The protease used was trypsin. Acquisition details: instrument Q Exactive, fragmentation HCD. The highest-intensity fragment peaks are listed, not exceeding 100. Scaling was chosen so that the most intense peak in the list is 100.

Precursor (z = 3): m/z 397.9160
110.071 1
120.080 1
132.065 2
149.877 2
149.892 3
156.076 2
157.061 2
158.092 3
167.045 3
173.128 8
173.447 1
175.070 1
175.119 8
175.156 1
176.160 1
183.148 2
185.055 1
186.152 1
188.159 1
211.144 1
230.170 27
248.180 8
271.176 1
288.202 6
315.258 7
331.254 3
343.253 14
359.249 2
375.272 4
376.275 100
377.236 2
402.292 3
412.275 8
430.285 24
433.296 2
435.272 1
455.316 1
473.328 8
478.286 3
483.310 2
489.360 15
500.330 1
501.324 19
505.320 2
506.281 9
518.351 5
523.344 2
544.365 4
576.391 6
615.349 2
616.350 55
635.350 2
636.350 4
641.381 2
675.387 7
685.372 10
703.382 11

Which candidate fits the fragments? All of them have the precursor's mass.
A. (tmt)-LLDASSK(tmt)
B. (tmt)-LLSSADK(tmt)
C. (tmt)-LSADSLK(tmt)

Pick C, (tmt)-LSADSLK(tmt). Count of matched b and y ions: 2 for A, 2 for B and 8 for C.

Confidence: 0.98
Annotated peaks: 230.170 whole tag, 315.258 a1, 343.253 b1, 359.249 y1-17, 376.275 y1, 402.292 a2, 412.275 b2-18, 430.285 b2, 473.328 a3, 483.310 b3-18, 489.360 y2, 501.324 b3, 576.391 y3, 616.350 b4, 675.387 a5, 685.372 b5-18, 703.382 b5